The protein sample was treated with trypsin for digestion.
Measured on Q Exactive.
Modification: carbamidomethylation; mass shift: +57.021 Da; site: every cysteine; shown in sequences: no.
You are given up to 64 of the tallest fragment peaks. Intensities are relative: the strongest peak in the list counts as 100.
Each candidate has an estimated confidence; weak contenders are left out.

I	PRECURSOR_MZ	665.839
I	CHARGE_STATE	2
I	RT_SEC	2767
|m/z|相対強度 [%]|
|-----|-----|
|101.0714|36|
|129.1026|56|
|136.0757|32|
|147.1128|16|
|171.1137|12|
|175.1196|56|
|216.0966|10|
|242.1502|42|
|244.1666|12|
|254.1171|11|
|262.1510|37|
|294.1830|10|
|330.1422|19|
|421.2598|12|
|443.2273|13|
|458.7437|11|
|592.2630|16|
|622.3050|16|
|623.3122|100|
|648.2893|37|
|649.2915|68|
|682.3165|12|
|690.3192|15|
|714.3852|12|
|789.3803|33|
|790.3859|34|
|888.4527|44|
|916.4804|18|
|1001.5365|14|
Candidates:
#1 NSQLVVANAGDSR (99%)
PTMs: none
Elemental formula: C53H91N19O21
Calculated monoisotopic mass: 1329.6637 Da
Bond coverage: 6 of 12
Residues whose order the peaks leave open: N1-Q3, A7-D11
Identified fragments: y1 (175.1196); y9 (888.4527); y2 (262.1510); immonium Q (101.0714); y8 M+1 (790.3859); y8 (789.3803); b3 (330.1422); y7 (690.3192); y10 (1001.5365); b4 (443.2273)